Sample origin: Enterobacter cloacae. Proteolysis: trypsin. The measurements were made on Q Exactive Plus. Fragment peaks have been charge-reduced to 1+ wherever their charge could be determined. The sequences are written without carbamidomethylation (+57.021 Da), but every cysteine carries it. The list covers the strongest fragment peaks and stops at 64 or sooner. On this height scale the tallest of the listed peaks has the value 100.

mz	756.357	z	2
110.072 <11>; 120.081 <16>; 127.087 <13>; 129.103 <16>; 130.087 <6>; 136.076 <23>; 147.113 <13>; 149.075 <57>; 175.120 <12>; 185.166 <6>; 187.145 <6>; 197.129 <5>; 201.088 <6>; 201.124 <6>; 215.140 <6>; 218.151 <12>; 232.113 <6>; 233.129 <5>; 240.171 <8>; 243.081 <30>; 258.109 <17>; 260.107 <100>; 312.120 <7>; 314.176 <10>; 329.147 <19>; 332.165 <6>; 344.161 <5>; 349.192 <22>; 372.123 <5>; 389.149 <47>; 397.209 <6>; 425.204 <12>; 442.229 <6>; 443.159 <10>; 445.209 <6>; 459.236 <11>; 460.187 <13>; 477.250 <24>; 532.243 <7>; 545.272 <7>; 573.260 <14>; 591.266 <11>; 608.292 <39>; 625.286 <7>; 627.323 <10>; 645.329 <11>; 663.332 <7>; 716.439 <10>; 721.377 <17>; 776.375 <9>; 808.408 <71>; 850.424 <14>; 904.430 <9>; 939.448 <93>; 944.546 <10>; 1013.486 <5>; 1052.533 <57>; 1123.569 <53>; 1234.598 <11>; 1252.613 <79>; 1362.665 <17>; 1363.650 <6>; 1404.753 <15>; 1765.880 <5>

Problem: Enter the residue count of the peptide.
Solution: It contains 13 residues.

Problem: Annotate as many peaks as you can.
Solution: y1 at 147.113; y2 at 218.151; y3 at 349.192; y4 at 477.250; y5 at 608.292; y6 at 721.377; y7 at 808.408; y8 at 939.448; y9 at 1052.533; y10 at 1123.569; y11 at 1252.613; b2 at 260.107; b3 at 389.149; b4 at 460.187; b8 at 904.430; y1-H2O at 129.103; y1-NH3 at 130.087; y2-NH3 at 201.124; y3-NH3 at 332.165; y5-NH3 at 591.266; y11-H2O at 1234.598; y12-H2O at 1362.665; y12-NH3 at 1363.650; b2-NH3 at 243.081; b3-NH3 at 372.123; b4-NH3 at 443.159; a2 at 232.113; int(EA) at 201.088; int(QE) at 258.109; int(QEA) at 329.147; int(QEAL) at 442.229; int(EALM) at 445.209

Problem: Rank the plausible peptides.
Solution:
1) MQEALMSLMQMAK: very strong, 99%

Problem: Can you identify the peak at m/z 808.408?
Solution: The peak at m/z 808.408 comes from y7, that is, the last 7 residues (SLMQMAK), charge 1+.

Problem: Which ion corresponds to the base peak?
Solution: m/z 260.107 corresponds to b2, i.e. the first 2 residues (MQ), charge 1+.